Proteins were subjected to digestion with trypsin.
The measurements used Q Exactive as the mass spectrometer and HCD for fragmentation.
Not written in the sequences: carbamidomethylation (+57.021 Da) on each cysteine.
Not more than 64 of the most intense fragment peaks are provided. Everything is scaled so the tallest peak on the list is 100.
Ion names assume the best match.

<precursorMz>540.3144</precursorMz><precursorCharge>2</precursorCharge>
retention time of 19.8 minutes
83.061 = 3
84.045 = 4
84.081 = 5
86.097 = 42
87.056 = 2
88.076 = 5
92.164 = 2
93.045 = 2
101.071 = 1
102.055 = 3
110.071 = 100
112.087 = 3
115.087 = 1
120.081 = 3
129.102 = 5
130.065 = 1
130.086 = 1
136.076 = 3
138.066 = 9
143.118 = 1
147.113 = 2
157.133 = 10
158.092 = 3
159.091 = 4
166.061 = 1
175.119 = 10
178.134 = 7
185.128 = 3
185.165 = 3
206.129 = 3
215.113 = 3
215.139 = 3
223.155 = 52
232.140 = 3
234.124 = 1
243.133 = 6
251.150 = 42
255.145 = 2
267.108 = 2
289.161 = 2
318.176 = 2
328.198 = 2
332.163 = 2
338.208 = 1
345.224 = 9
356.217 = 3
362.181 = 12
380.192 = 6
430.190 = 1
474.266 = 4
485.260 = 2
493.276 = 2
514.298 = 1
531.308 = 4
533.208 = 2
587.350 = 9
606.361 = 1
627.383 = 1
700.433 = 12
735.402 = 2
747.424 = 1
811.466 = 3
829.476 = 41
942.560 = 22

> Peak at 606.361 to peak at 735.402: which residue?
gap=129.041; residue=glutamate (E); residue mass=129.043

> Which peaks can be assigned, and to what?
175.12: y_1+ +R, 232.14: y_2+ +G, 345.22: y_3+ +I, 474.27: y_4+ +E, 587.35: y_5+ +L, 700.43: y_6+ +I, 829.48: y_7+ +E, 942.56: y_8+ +L, 251.15: b_2+ +HL, 380.19: b_3+ +E, 493.28: b_4+ +I, 606.36: b_5+ +L, 735.40: b_6+ +E, 158.09: y_1-NH3+, 215.11: y_2-NH3+, 328.20: y_3-NH3+, 811.47: y_7-H2O+, 362.18: b_3-H2O+, 223.16: a_2+, 531.31: prec-H2O++, 215.14: int LE-CO, 243.13: int LE, 338.21: int LEI-H2O, 356.22: int LEI, 485.26: int EILE, 84.05: E-H2O immonium, 86.10: L/I immonium, 102.06: E immonium, 110.07: H immonium, 112.09: R-NH3 immonium

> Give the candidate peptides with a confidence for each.
HLEILEIGR
How sure: 0.99

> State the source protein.
TolC family protein (Cthe_1765, A3DGA7, Acetivibrio thermocellus), residues 255 to 263.

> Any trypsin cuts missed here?
Zero.

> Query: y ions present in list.
y1, y2, y3, y4, y5, y6, y7 and y8.

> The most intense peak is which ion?
The signal at m/z 110.071 is annotated H immonium: the immonium ion of histidine.